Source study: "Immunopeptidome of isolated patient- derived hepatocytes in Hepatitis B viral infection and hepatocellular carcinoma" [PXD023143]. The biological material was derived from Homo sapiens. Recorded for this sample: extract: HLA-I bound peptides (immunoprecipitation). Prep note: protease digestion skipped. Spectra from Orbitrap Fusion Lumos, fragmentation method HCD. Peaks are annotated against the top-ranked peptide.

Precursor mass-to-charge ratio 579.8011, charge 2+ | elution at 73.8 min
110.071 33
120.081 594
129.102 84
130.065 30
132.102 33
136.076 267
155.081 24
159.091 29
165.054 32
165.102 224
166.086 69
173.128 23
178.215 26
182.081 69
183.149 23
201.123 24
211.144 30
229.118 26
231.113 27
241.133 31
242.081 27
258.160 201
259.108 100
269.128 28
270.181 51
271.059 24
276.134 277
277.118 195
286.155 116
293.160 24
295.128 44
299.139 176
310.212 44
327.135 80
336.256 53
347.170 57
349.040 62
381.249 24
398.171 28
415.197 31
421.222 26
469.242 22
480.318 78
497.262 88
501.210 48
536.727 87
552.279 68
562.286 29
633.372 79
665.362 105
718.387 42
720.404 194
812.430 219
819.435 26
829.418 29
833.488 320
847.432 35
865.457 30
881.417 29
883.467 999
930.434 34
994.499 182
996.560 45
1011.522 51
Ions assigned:
166.086: y1 +F
295.128: y2 +E
552.279: y4 +RT
665.362: y5 +L
812.430: y6 +F
883.467: y7 +A
1011.522: y8 +Q
276.134: b2 +FQ
347.170: b3 +A
497.262: b8++
277.118: y2-H2O
865.457: y7-H2O
994.499: y8-NH3
259.108: b2-NH3
120.081: imm F
Sequence: FQAFLRTEF [0.99]
Molecular formula: C56H79N13O14; Error: +0.6 ppm; Matched intensity: 50%; Bonds covered: 7 of 8; Species: Homo sapiens; Precursor neutral mass: 1157.588 Da; Stretches of unproven order: R6-T7